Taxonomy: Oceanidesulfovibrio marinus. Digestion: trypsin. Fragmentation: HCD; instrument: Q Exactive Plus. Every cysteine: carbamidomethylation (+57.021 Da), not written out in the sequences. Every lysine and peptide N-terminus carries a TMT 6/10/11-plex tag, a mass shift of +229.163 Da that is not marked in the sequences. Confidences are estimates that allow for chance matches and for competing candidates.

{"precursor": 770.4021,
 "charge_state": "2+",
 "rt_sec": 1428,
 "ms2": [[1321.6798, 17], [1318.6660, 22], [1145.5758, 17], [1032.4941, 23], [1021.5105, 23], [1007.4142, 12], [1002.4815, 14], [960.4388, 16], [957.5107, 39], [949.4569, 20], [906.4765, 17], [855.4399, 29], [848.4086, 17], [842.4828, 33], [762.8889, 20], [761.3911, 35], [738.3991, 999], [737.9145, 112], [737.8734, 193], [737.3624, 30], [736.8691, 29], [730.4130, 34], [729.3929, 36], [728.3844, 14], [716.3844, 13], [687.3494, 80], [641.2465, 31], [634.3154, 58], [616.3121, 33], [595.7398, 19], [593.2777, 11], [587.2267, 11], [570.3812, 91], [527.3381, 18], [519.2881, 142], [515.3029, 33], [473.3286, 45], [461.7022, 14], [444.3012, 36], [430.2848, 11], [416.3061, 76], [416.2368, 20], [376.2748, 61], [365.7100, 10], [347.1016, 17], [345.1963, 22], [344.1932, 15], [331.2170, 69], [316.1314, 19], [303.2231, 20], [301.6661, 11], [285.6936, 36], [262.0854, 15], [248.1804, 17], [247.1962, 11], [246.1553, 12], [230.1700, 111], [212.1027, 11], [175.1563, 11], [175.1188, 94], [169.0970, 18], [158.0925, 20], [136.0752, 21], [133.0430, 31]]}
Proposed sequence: TIM(ox)TVDDSASVR (confidence 0.99)
Calculated mass: 1538.7813 Da; Bonds covered: 7 of 11; Measured neutral mass: 1538.790 Da; Order taken from the database: V5-D6, S8-V11
Assigned peaks: 158.09 [y1-17] | 175.12 [y1] | 230.17 [intact tag] | 303.22 [a1] | 331.22 [b1] | 344.19 [y3-17] | 416.31 [a2] | 444.30 [b2] | 519.29 [y5] | 527.34 [b3-64] | 634.32 [y6] | 738.40 [parent-64^2] | 761.39 [parent-18^2] | 842.48 [b6-64] | 848.41 [y8] | 906.48 [b6] | 949.46 [y9] | 957.51 [b7-64] | 1021.51 [b7] | 1032.49 [y10-64] | 1145.58 [y11-64]